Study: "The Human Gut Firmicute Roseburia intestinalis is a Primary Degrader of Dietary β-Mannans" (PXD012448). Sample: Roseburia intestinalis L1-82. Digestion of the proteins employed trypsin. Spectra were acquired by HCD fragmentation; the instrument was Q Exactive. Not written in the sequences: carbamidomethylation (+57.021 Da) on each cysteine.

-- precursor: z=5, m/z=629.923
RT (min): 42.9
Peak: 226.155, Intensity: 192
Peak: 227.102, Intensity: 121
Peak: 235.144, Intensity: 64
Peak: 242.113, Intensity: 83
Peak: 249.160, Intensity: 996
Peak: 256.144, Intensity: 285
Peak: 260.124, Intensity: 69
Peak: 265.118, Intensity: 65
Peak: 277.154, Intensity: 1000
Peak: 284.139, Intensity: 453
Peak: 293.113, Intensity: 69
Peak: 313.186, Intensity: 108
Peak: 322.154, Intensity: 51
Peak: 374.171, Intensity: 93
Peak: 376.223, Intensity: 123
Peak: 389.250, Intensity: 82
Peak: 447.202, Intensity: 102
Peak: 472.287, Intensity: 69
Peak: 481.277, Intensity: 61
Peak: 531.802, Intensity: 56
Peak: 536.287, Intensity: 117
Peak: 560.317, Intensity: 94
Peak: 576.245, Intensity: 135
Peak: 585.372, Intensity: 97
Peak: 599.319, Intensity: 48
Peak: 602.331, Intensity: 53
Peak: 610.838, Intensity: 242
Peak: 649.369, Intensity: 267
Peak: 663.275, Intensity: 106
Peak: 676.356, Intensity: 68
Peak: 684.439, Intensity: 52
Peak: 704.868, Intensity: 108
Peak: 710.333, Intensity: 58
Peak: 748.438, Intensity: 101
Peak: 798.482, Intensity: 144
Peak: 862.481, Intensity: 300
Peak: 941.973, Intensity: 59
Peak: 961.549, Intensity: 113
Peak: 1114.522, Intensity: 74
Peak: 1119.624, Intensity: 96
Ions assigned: 389.250 y3 | 536.287 y4 | 649.369 y5 | 748.438 y6 | 862.481 y7 | 961.549 y8 | 481.277 y8^2+ | 531.802 y9^2+ | 1119.624 y10 | 560.317 y10^2+ | 610.838 y11^2+ | 676.356 y12^2+ | 704.868 y13^2+ | 941.973 y17^2+ | 277.154 b2 | 376.223 b3 | 472.287 y4-CH4SO | 585.372 y5-CH4SO | 684.439 y6-CH4SO | 798.482 y7-CH4SO | 249.160 a2 | 226.155 internal PK | 227.102 internal PE | 242.113 internal TGT-H2O | 256.144 internal PW-CO | 260.124 internal TGT | 265.118 internal YE-CO | 284.139 internal PW | 293.113 internal YE | 313.186 internal SPK | 374.171 internal PEF | 447.202 internal PWY | 576.245 internal PWYE | 599.319 internal PKPEF | 663.275 internal PWYES
Possible identities:
#1 LYVPWYESPKPEFTGMTGTVNVLM(+15.99)NKK [almost certain]
Monoisotopic mass: 3144.5664 Da; Bonds covered: 14 of 26; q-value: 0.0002; From protein: Uncharacterized protein (RIL182_01434, C7GGY8); Species: Roseburia intestinalis; Observed mass: 3144.579 Da